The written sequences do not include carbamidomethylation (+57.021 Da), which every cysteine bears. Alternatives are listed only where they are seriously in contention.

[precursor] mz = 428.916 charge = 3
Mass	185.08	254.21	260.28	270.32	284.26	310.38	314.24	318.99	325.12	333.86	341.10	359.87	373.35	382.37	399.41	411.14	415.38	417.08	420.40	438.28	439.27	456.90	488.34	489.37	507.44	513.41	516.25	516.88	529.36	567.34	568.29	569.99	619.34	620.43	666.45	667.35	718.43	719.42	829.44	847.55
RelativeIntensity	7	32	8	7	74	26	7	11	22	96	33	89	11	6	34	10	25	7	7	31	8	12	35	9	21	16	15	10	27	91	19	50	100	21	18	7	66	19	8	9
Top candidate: RPALEVMDILK
Estimated confidence: 0.99
Modified residues: none; Intensity explained: 89%; Bonds covered: 9 of 10; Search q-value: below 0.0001; Observed mass: 1283.726 Da; Residues the ladder does not order: R1-P2
Annotated peaks: 254.21: b2, 260.28: y2, 284.26: b5++, 310.38: y5++, 325.12: b3, 333.86: b6++, 359.87: y6++, 373.35: y3, 399.41: b7++, 415.38: y7-H2O++, 420.40: b4-H2O, 438.28: b4, 439.27: b4 isotope, 456.90: b8++, 488.34: y4, 489.37: y4 isotope, 507.44: y9-H2O++, 513.41: b9++, 516.25: y9++, 567.34: b5, 568.29: b5 isotope, 569.99: b10++, 619.34: y5, 620.43: y5 isotope, 666.45: b6, 667.35: b6 isotope, 718.43: y6, 719.42: y6 isotope, 829.44: y7-H2O, 847.55: y7

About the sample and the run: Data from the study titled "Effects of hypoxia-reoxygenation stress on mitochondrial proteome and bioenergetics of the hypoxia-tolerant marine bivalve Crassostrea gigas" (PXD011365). Sample source (organism): Magallana gigas. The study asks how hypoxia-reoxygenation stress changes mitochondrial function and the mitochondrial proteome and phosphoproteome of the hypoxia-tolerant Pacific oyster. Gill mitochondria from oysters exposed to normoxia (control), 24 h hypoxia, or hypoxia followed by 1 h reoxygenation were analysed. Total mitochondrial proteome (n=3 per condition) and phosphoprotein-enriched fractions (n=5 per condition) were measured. Sample details: material: gill mitochondria; extract: phosphoprotein-enriched mitochondrial proteins. Proteins were digested with trypsin. Fragment m/z values are accurate only to about 0.5.